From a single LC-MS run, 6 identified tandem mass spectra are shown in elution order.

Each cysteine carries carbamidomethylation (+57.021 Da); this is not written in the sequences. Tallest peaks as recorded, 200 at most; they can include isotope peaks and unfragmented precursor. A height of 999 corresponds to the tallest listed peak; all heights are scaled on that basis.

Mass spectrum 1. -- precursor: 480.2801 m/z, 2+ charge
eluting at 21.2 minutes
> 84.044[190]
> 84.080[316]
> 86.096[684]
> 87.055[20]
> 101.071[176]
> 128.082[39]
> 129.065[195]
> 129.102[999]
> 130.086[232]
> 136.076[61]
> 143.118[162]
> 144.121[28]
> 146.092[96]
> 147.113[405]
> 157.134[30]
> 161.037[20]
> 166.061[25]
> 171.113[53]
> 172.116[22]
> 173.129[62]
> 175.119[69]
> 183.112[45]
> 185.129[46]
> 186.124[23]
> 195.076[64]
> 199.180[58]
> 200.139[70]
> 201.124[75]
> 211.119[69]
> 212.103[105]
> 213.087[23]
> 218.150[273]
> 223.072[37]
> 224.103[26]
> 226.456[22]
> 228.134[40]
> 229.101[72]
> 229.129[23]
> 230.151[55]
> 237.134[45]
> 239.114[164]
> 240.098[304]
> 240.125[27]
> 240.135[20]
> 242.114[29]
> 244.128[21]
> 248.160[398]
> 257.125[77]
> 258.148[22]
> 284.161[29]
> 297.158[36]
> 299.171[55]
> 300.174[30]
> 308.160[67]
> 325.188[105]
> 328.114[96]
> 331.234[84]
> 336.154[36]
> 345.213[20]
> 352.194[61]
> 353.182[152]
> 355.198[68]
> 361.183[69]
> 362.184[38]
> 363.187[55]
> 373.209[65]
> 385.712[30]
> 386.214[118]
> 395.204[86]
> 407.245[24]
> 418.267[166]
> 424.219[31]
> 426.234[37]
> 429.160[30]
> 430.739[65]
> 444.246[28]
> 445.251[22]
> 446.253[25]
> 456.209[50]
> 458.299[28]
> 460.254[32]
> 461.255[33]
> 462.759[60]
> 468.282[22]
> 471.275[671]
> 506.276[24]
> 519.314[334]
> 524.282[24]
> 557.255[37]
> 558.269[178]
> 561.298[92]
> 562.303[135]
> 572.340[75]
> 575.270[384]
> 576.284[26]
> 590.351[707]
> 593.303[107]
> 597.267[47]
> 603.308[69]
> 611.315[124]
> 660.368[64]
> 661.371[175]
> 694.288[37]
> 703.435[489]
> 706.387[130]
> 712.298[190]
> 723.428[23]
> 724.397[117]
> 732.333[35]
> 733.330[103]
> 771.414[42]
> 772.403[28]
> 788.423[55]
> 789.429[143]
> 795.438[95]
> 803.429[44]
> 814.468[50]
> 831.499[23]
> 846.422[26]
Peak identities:
84.044,Imm-Q-NH3
84.080,Imm-K-NH3
86.096,Imm-L/I
101.071,a(1)
129.102,y(1)-H2O
130.086,y(1)-NH3
147.113,y(1)
157.134,IA-CO internal
185.129,IA internal
200.139,y(2)-H2O
201.124,y(2)-NH3
218.150,y(2)
229.129,a(2)
239.114,b(2)-H2O
240.098,b(2)-NH3
257.125,b(2)
331.234,y(3)
352.194,b(3)-H2O
353.182,b(3)-NH3
373.209,IATS internal
407.245,y(8)-H2O++
418.267,y(4)
424.219,b(4)-NH3
471.275,prec-H2O++
519.314,y(5)
524.282,b(5)-H2O
572.340,y(6)-H2O
590.351,y(6)
611.315,b(6)-H2O
703.435,y(7)
724.397,b(7)-H2O
795.438,b(8)-H2O
814.468,y(8)-NH3
831.499,y(8)
First choice: QQIATSLAK
Confidence: 0.99
Monoisotopic mass: 958.5447 Da | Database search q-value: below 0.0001 | From protein: Clathrin heavy chain (TGME49_290950, S8G8J0) | Protein's organism: Toxoplasma gondii

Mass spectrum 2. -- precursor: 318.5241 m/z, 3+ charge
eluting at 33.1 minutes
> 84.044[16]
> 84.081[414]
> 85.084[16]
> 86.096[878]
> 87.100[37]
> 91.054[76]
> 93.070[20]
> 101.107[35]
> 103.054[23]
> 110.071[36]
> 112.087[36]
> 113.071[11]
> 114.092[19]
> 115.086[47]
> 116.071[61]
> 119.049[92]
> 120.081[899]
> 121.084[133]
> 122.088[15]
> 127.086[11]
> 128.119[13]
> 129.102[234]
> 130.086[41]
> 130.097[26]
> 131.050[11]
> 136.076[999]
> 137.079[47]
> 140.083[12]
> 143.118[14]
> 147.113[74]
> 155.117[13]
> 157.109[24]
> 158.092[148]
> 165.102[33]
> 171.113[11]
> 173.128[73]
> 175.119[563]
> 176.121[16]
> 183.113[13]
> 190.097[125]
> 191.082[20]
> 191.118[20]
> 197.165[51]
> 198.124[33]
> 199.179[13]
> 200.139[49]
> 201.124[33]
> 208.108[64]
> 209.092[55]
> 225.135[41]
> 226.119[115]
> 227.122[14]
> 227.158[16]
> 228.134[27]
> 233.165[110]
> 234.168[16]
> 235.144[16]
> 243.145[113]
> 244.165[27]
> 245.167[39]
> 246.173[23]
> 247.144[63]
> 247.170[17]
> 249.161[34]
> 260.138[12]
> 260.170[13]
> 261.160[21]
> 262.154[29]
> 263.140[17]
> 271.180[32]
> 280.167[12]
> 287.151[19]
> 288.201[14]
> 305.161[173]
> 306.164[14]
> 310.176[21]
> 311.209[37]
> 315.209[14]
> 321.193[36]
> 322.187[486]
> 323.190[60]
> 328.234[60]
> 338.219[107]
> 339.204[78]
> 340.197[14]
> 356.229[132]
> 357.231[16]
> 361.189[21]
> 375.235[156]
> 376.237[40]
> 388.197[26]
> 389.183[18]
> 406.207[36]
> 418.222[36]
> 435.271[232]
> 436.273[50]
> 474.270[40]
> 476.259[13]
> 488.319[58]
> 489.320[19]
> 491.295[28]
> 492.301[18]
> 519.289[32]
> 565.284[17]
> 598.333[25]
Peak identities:
84.081,Imm-K-NH3
85.084,Imm-K-NH3 isotope
86.096,Imm-L/I
87.100,Imm-L/I isotope
101.107,a(1)
112.087,Imm-R-NH3
113.071,b(2)-H2O++
120.081,Imm-F
121.084,Imm-F isotope
122.088,Imm-F 2nd isotope
136.076,Imm-Y
137.079,Imm-Y isotope
157.109,y(1)-H2O
158.092,y(1)-NH3
175.119,y(1)
176.121,y(1) isotope
200.139,NI-CO internal
225.135,b(2)-H2O
226.119,b(2)-NH3
227.122,b(2)-NH3 isotope
228.134,NI internal
233.165,IF-CO internal
234.168,IF-CO internal isotope
243.145,b(2)
261.160,IF internal
305.161,y(2)-NH3
306.164,y(2)-NH3 isotope
322.187,y(2)
323.190,y(2) isotope
328.234,a(3)
338.219,b(3)-H2O
339.204,b(3)-NH3
356.229,b(3)
357.231,b(3) isotope
435.271,y(3)
436.273,y(3) isotope
491.295,a(4)
492.301,a(4) isotope
519.289,b(4)
598.333,y(4)
First choice: KNIYIFR
Confidence: 0.99
Monoisotopic mass: 952.5494 Da | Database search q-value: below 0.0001 | From protein: BOS complex subunit NCLN (TGME49_231130, S8EZY4) | Protein's organism: Toxoplasma gondii

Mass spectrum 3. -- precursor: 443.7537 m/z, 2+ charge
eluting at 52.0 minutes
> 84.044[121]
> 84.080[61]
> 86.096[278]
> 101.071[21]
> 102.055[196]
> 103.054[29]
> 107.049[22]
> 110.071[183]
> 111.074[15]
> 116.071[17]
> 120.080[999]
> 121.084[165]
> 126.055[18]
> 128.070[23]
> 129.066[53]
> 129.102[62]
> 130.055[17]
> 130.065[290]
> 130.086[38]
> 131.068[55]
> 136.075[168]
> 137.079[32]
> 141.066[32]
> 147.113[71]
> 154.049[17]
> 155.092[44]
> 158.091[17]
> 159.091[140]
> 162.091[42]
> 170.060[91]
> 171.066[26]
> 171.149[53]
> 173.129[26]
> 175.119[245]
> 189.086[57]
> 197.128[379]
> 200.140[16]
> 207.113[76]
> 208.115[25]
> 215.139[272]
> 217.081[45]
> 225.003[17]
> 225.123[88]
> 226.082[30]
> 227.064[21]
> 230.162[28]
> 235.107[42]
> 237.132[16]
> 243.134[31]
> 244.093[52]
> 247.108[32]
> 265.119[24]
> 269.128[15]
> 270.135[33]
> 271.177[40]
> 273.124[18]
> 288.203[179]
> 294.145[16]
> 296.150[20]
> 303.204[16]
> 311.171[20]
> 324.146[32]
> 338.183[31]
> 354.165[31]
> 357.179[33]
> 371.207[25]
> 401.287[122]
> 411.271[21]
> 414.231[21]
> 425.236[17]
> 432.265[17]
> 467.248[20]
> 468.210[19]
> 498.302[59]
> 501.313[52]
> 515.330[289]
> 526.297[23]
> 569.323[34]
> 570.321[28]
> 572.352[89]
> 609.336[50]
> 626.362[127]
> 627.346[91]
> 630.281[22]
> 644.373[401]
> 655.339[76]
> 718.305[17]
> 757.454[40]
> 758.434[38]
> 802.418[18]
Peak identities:
84.044,Imm-E-H2O
86.096,Imm-L/I
102.055,a(1)
158.091,y(1)-NH3
175.119,y(1)
215.139,a(2)
225.123,b(2)-H2O
243.134,b(2)
271.177,y(2)-NH3
288.203,y(2)
354.165,b(3)-H2O
357.179,LEN internal
401.287,y(3)
468.210,b(4)-H2O
498.302,y(4)-NH3
515.330,y(4)
626.362,y(5)-H2O
627.346,y(5)-NH3
644.373,y(5)
757.454,y(6)
First choice: ELENLLR
Confidence: 0.99
Monoisotopic mass: 885.4920 Da | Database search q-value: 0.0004 | From protein: RNA recognition motif-containing protein (TGME49_305850, A0A125YMV8) | Protein's organism: Toxoplasma gondii

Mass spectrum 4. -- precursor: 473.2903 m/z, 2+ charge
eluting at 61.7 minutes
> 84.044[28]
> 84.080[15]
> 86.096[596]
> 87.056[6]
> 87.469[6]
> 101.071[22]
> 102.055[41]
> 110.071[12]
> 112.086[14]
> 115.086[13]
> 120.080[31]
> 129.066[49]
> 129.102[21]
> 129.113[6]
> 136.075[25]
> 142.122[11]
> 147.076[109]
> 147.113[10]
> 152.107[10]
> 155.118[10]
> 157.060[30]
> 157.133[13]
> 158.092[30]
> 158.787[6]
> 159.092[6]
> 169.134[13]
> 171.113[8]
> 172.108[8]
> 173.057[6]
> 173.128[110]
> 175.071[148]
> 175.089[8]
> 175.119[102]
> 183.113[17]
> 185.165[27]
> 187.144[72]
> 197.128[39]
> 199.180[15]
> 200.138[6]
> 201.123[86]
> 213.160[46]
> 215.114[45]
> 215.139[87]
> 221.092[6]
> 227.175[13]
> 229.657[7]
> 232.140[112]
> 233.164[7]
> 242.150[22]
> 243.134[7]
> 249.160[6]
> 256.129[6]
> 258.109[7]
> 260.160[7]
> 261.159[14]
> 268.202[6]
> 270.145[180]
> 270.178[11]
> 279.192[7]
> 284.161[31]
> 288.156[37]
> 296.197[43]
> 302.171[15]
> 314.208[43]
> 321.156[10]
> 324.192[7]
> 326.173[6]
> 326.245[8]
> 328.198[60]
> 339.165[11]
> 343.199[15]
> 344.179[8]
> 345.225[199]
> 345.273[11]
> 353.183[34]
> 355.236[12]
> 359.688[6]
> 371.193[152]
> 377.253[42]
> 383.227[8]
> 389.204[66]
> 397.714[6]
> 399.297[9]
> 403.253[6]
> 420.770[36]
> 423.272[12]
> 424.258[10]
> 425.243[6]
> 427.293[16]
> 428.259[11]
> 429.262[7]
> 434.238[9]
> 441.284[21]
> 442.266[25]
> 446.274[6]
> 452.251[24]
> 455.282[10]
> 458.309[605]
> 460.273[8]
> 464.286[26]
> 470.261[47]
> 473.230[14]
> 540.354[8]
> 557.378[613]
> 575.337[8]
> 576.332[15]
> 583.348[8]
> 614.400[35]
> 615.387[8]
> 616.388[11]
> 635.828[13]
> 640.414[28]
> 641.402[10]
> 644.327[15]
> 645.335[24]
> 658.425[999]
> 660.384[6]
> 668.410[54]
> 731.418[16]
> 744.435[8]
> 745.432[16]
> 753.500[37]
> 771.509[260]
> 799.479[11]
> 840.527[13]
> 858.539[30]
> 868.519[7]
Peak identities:
86.096,Imm-L/I
112.086,Imm-R-NH3
129.113,Imm-R
147.076,a(2)
157.060,b(2)-H2O
158.092,y(1)-NH3
171.113,LG internal
173.128,SL-CO internal
175.071,b(2)
175.119,y(1)
183.113,SL-H2O internal
185.165,VI-CO internal
187.144,LT-CO internal
197.128,LT-H2O internal
199.180,IL-CO internal
201.123,SL internal
213.160,VI internal
215.114,y(2)-NH3
215.139,LT internal
227.175,IL internal
229.657,y(4)++
232.140,y(2)
260.160,a(3)
270.145,b(3)-H2O
279.192,y(5)++
284.161,SLT-H2O internal
288.156,b(3)
296.197,LTV-H2O internal
302.171,SLT internal
314.208,LTV internal
326.245,VIL internal
328.198,y(3)-NH3
345.225,y(3)
371.193,b(4)-H2O
377.253,y(7)-H2O++
389.204,b(4)
420.770,y(8)-H2O++
427.293,LTVI internal
441.284,y(4)-NH3
458.309,y(4)
464.286,prec-H2O++
470.261,b(5)-H2O
540.354,y(5)-NH3
557.378,y(5)
583.348,b(6)-H2O
640.414,y(6)-H2O
641.402,y(6)-NH3
658.425,y(6)
753.500,y(7)-H2O
771.509,y(7)
840.527,y(8)-H2O
858.539,y(8)
First choice: SSLTVILGR
Confidence: 0.99
Monoisotopic mass: 944.5655 Da | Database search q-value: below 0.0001 | From protein: Rhoptry neck protein RON3 (RON3, S8EX30) | Protein's organism: Toxoplasma gondii

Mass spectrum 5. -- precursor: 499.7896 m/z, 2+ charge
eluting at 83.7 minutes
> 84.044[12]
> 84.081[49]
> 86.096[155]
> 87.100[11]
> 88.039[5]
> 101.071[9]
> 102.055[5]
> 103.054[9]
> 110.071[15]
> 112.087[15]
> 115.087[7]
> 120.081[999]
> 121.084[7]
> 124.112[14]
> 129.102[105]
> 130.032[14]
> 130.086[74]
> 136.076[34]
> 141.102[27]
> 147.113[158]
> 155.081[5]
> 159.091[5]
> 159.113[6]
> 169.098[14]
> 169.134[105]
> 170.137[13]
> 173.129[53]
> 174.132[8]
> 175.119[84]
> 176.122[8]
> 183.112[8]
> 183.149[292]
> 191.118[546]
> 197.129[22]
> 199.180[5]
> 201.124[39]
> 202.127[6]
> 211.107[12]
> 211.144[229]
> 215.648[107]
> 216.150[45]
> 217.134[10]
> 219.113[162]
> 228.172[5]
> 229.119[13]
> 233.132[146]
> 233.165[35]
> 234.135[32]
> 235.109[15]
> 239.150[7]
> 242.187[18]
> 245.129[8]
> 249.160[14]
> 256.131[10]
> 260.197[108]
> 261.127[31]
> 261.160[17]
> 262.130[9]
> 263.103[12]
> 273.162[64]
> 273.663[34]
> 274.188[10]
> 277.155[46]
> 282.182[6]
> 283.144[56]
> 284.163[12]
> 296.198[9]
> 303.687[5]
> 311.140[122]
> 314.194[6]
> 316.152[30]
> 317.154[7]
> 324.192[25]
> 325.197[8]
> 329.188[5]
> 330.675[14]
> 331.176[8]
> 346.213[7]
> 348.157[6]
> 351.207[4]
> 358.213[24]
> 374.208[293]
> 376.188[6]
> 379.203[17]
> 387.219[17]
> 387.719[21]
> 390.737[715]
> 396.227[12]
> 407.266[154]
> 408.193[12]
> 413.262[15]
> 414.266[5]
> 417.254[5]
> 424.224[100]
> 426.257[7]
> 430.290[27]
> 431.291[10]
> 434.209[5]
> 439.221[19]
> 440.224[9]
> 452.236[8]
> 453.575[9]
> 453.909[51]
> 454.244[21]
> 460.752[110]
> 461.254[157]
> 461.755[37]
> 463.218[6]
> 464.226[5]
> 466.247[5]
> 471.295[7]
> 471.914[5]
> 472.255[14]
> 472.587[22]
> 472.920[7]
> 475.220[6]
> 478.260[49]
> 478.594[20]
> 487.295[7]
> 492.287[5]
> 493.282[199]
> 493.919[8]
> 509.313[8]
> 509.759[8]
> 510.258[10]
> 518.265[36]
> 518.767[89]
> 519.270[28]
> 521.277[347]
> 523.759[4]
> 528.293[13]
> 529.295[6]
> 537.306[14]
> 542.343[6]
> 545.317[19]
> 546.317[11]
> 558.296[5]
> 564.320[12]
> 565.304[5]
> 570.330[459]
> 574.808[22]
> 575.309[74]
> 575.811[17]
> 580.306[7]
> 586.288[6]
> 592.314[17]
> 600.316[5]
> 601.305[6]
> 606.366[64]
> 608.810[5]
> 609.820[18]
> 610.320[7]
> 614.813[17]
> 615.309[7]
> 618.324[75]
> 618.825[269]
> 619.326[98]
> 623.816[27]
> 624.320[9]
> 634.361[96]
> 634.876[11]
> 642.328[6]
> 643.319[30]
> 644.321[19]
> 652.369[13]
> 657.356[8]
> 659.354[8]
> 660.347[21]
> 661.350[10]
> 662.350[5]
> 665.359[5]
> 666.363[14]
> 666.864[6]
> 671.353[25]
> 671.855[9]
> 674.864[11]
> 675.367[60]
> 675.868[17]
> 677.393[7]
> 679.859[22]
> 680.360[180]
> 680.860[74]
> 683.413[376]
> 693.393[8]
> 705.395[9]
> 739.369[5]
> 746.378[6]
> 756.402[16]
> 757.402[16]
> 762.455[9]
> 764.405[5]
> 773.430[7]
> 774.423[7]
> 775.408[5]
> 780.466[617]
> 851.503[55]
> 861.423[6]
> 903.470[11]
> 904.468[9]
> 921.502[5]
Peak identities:
84.081,Imm-K-NH3
86.096,Imm-L/I
87.100,Imm-L/I isotope
120.081,Imm-F
121.084,Imm-F isotope
129.102,y(1)-H2O
130.086,y(1)-NH3
136.076,Imm-Y
141.102,AP-CO internal
147.113,y(1)
169.098,AP internal
183.149,PL-CO internal
191.118,a(2)
211.144,PL internal
219.113,b(2)
233.165,FI-CO internal
242.187,y(2)-H2O
260.197,y(2)
261.160,FI internal
277.155,y(4)-NH3++
282.182,APL internal
283.144,YF-CO internal
311.140,YF internal
374.208,PLY internal
390.737,y(6)++
407.266,y(3)
424.224,LYF internal
426.257,y(7)++
521.277,PLYF internal
537.306,LYFI internal
564.320,a(5)
570.330,y(4)
592.314,b(5)
634.361,PLYFI internal
683.413,y(5)
780.466,y(6)
851.503,y(7)
First choice: FAPLYFIK
Confidence: 0.99
Monoisotopic mass: 997.5637 Da | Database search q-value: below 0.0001 | From protein: V-type proton ATPase subunit a (TGME49_232830, A0A125YQ93) | Protein's organism: Toxoplasma gondii

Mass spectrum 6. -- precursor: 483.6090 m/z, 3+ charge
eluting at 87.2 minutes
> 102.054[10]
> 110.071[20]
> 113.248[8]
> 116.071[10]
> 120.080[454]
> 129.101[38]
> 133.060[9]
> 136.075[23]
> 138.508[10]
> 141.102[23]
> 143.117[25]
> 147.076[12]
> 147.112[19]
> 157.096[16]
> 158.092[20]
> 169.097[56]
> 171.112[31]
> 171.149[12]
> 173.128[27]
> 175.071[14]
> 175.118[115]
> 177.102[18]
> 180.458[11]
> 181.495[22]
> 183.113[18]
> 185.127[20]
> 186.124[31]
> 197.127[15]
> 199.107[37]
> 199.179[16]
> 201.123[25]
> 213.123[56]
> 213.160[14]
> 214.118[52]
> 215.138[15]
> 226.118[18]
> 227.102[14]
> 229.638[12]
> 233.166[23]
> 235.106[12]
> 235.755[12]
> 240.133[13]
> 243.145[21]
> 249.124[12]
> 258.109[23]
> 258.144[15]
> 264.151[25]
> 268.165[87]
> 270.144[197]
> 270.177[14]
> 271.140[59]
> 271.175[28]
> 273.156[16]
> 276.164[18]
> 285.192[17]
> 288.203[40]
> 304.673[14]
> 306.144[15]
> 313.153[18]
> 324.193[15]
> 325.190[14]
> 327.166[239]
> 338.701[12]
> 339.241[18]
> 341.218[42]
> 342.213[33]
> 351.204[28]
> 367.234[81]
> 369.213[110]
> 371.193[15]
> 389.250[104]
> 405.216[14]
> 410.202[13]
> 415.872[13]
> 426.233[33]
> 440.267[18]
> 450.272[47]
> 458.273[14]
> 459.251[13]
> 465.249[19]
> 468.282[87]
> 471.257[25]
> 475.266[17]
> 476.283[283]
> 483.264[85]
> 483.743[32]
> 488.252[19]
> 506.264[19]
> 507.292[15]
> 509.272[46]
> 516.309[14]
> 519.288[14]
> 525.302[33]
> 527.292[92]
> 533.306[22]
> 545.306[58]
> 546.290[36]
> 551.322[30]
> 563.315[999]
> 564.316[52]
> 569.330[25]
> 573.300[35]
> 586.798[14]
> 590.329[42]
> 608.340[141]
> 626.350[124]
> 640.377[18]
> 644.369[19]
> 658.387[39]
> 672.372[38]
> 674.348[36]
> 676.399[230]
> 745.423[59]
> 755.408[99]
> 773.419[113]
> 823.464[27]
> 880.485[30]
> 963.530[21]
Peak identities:
120.080,Imm-F
141.102,PA-CO internal
147.076,SS-CO internal
158.092,y(1)-NH3
169.097,PA internal
171.112,a(2)
173.128,VT-CO internal
175.071,SS internal
175.118,y(1)
183.113,VT-H2O internal
186.124,y(3)-H2O++
197.127,TL-H2O internal
199.107,b(2)
201.123,VT internal
215.138,TL internal
229.638,y(4)-H2O++
240.133,VTG-H2O internal
258.144,VTG internal
268.165,PAV internal
270.144,b(3)
271.175,y(2)-NH3
273.156,y(5)-H2O++
288.203,y(2)
306.144,TGF internal
338.701,y(6)++
341.218,a(4)
351.204,b(4)-H2O
367.234,PAVV internal
369.213,b(4)
389.250,y(3)
405.216,VTGF internal
450.272,b(5)-H2O
458.273,y(4)-H2O
459.251,y(4)-NH3
468.282,b(5)
476.283,y(4)
525.302,PAVVTG internal
545.306,y(5)-H2O
546.290,y(5)-NH3
551.322,b(6)-H2O
563.315,y(5)
564.316,y(5) isotope
569.330,b(6)
608.340,b(7)-H2O
626.350,b(7)
658.387,y(6)-H2O
676.399,y(6)
745.423,a(8)
755.408,b(8)-H2O
773.419,b(8)
823.464,y(7)
880.485,y(8)
963.530,y(9)-H2O
First choice: TPAVVTGFLSSTLR
Confidence: 0.99
Monoisotopic mass: 1447.8035 Da | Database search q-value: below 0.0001 | From protein: Heat shock protein 75, putative (TGME49_292920, A0A125YFW3) | Protein's organism: Toxoplasma gondii

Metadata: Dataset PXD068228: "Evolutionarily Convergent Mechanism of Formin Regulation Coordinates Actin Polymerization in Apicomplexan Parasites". Derived from Toxoplasma gondii ME49. Bead-bound proteins boiled in reducing buffer, partly separated on 12% Bis-Tris gel, Coomassie-stained, excised, reduced, alkylated, trypsin-digested in gel; 2 h C18 nanoLC on Orbitrap Eclipse, data-dependent HCD MS2. Conditions of this sample: strain: ME49; extract: in-gel tryptic digest. The proteins had been digested by trypsin. Instrument of acquisition: Orbitrap Eclipse.